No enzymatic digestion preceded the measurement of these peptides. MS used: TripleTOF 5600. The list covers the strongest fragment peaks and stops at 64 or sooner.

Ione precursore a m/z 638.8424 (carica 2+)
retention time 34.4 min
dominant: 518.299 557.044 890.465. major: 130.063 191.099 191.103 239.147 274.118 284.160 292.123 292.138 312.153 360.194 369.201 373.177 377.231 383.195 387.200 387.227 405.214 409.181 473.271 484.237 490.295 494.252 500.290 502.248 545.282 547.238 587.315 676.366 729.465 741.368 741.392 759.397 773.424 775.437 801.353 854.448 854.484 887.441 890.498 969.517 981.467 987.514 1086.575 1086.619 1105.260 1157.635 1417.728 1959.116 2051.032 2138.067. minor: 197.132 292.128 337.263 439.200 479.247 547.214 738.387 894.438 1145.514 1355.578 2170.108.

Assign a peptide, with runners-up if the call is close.
FGSLISAVDPVAT
Probability correct: 99%
Competing matches: nothing close

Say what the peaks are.
y2 191.103 | y4 387.227 | y5 502.248 | y8 759.397 | b3 292.128 | b4 405.214 | b5 518.299 | b7 676.366 | b8 775.437 | b9 890.465 | b10 987.514 | b11 1086.575 | b12 1157.635 | y5-H2O 484.237 | y8-H2O 741.368 | b3-H2O 274.118 | b4-H2O 387.200 | b5-H2O 500.290 | b6-H2O 587.315 | b10-H2O 969.517 | VDP internal 312.153 | SAVD internal 373.177 | AVDP internal 383.195

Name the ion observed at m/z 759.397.
m/z 759.397: y8, the last 8 residues (SAVDPVAT), charge 1+.